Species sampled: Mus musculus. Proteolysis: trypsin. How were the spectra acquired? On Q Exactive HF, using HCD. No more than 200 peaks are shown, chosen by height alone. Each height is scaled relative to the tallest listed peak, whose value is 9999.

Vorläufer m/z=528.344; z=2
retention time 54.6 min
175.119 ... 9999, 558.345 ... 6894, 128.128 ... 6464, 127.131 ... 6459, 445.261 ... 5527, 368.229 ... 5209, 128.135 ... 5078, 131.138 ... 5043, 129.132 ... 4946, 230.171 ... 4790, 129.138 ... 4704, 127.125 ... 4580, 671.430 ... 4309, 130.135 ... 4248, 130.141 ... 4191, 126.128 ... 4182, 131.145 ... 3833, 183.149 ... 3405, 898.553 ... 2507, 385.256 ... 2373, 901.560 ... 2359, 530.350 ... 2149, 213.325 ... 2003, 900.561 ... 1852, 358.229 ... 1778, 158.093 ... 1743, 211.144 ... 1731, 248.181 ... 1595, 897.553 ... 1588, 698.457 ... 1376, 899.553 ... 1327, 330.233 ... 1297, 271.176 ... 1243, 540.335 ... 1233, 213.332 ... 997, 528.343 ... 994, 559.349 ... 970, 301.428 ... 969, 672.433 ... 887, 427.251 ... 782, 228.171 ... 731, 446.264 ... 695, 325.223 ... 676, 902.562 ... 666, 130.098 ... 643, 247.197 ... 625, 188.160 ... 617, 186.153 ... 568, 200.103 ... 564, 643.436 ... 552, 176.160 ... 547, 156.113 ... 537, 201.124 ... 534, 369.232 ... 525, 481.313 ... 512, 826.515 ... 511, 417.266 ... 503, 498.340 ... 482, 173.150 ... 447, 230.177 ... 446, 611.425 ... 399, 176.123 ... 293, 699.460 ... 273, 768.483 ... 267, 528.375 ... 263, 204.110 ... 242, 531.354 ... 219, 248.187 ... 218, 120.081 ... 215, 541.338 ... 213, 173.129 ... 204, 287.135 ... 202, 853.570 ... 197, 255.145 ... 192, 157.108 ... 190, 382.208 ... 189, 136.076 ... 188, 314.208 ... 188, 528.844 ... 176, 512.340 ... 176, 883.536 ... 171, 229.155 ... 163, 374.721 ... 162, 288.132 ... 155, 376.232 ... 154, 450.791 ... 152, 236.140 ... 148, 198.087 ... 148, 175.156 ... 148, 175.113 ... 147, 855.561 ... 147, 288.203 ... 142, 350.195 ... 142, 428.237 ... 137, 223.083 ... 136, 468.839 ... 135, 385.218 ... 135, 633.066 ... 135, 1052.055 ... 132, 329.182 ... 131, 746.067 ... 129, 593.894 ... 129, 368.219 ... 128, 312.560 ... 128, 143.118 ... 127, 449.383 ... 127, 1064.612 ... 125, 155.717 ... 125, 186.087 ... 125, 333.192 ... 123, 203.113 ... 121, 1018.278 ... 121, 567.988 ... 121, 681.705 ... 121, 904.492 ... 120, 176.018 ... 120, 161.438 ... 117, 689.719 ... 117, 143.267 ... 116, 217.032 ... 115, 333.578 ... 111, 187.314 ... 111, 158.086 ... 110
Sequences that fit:
1) [TMT6plex]-QSIIPLR - fairly high
2) [TMT6plex]-QSLLPLR - very low
Mass alone cannot separate the I and L versions.
Elemental formula: C45[13C]4H87N12[15N]O12
Calculated mass: 1054.6702 Da
Share of listed intensity explained: 80%
Cleavages seen: 6 of 6
Precursor neutral mass: 1054.673 Da
Stretches of unproven order: none
Fragment annotation (first sequence): y1 at 175.12 | b3 at 558.35 | tag reporter at 128.13 | tag reporter at 127.13 | b2 at 445.26 | y3-NH3 at 368.23 | tag reporter at 128.14 | tag reporter at 131.14 | tag reporter at 129.13 | whole tag at 230.17 | tag reporter at 129.14 | tag reporter at 127.13 | b4 at 671.43 | tag reporter at 130.14 | tag reporter at 130.14 | tag reporter at 126.13 | tag reporter at 131.15 | int IP-CO at 183.15 | y3 at 385.26 | a3 at 530.35 | b1 at 358.23 | y1-NH3 at 158.09 | int IP at 211.14 | y6 at 698.46 | a1 at 330.23 | y2-NH3 at 271.18 | b3-H2O at 540.34 | parent(2+) at 528.34 | b3+i at 559.35 | b4+i at 672.43 | b2-H2O at 427.25 | b2+i at 446.26 | a4 at 643.44 | int SI at 201.12 | y3-NH3+i at 369.23 | y4-NH3 at 481.31 | a2 at 417.27 | y4 at 498.34 | y5 at 611.43 | y1+i at 176.12 | y6+i at 699.46 | b5 at 768.48 | a3+i at 531.35 | b3-H2O+i at 541.34 | int SI-CO at 173.13 | y1-H2O at 157.11 | int SII at 314.21 | parent(2+)+i at 528.84 | y2 at 288.20 | b2-NH3 at 428.24